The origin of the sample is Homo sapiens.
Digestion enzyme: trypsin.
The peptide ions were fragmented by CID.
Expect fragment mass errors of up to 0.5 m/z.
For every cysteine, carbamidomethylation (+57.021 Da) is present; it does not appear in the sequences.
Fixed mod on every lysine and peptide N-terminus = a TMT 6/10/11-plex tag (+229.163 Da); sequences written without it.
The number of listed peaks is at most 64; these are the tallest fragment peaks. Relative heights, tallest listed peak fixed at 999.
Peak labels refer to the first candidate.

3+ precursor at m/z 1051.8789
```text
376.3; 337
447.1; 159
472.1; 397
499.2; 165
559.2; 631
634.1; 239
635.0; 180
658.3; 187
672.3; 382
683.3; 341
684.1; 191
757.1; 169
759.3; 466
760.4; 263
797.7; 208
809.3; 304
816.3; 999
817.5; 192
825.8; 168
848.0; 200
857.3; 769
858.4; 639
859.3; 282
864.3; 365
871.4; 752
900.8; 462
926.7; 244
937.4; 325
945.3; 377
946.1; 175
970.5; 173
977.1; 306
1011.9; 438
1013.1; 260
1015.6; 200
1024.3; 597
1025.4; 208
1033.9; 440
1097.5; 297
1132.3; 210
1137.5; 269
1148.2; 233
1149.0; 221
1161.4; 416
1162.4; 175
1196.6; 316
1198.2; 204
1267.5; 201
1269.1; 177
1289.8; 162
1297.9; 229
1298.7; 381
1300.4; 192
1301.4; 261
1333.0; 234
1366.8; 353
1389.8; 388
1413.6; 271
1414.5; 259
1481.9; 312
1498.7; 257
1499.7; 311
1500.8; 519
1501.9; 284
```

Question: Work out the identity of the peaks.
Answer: y4 (472.1); y5 (559.2); y6 (672.3); y7 (809.3); y8 (937.4); y9 (1024.3); y10 (1137.5); y12 (1413.6); b3 (499.2); b6 (871.4); b8 (1097.5); b9 (1196.6); b10 (1267.5); b21 2+ (1297.9); y17-H2O 2+ (970.5); y9 isotope (1025.4); y12 isotope (1414.5)

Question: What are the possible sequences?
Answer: GLVEENPEVAVDCVIYLSQHISPAER - 99%